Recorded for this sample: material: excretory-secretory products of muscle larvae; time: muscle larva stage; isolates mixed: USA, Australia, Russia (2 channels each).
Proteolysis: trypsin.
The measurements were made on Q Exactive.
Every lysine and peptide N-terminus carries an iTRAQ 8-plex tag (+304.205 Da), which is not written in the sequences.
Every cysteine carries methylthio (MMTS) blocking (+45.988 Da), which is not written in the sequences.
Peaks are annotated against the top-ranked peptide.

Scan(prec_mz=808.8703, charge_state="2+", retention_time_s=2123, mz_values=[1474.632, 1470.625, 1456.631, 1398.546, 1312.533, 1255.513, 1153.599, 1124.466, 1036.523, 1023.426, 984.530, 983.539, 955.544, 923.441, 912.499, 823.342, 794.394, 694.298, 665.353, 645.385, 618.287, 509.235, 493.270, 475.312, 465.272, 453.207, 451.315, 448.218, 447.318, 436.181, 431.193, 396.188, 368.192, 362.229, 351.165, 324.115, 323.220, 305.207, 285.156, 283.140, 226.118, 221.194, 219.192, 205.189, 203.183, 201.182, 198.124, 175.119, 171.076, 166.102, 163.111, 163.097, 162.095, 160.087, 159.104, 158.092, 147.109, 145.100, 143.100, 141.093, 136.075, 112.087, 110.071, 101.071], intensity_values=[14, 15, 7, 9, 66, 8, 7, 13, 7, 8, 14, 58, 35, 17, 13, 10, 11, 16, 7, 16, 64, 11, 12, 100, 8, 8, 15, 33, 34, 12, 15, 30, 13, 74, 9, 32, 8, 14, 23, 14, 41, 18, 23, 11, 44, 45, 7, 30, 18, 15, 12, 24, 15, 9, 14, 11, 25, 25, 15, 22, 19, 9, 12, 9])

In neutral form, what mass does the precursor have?
With 1.00728 as the proton mass, (m/z − 1.00728) × 2 = 1615.726 Da.

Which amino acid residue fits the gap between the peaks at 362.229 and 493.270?
Measured gap 131.041 versus residue mass 131.040: a match to methionine (M).

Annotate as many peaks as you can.
175.119	y1
324.115	y2
694.298	y5
823.342	y6
1023.426	y8
1124.466	y9
1255.513	y10
362.229	b1
493.270	b2
665.353	b4
794.394	b5
923.441	b6
1036.523	b7
158.092	y1-NH3
465.272	a2
101.071	Imm-Q
112.087	Imm-R-NH3

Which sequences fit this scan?
1. GMTAEEIQECR (very high)

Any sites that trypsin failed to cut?
It has none.

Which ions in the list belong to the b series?
b1, b2, b4, b5, b6 and b7.

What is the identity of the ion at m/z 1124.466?
Peak m/z 1124.466 -> y9: the last 9 residues (TAEEIQECR), charge 1+.

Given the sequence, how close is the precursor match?
The m/z calculates to 808.8728, so the error is -3.1 ppm.